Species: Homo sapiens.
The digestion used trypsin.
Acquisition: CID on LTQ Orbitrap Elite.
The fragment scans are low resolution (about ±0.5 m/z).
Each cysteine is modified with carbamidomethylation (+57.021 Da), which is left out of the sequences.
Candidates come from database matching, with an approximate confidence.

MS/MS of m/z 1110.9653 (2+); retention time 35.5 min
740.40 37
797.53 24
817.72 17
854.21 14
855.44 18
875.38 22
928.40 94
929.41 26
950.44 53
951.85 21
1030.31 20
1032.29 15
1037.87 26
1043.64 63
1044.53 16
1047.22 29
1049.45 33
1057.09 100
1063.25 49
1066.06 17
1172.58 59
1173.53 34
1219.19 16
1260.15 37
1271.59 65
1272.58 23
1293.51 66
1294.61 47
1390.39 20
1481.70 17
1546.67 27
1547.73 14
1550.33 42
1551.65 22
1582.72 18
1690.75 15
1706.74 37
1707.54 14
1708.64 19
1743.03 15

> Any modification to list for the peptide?
Negative.

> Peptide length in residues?
Length: 19 residues.

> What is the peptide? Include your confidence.
1. KSLGECCDVEDSTTCFNAK (firm)

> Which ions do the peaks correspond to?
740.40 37 y6
797.53 24 unassigned
817.72 17 unassigned
854.21 14 y14²⁺
855.44 18 unassigned
875.38 22 unassigned
928.40 94 y8
929.41 26 y8 isotope
950.44 53 b8
951.85 21 unassigned
1030.31 20 unassigned
1032.29 15 unassigned
1037.87 26 b18²⁺ or y18-H2O²⁺
1043.64 63 y9
1044.53 16 y9 isotope
1047.22 29 y18²⁺
1049.45 33 b9
1057.09 100 unassigned
1063.25 49 unassigned
1066.06 17 unassigned
1172.58 59 y10
1173.53 34 y10 isotope
1219.19 16 unassigned
1260.15 37 unassigned
1271.59 65 y11
1272.58 23 y11 isotope
1293.51 66 b11
1294.61 47 b11 isotope
1390.39 20 unassigned
1481.70 17 b13
1546.67 27 y13
1547.73 14 y13 isotope
1550.33 42 unassigned
1551.65 22 unassigned
1582.72 18 b14
1690.75 15 unassigned
1706.74 37 y14
1707.54 14 y14 isotope
1708.64 19 unassigned
1743.03 15 unassigned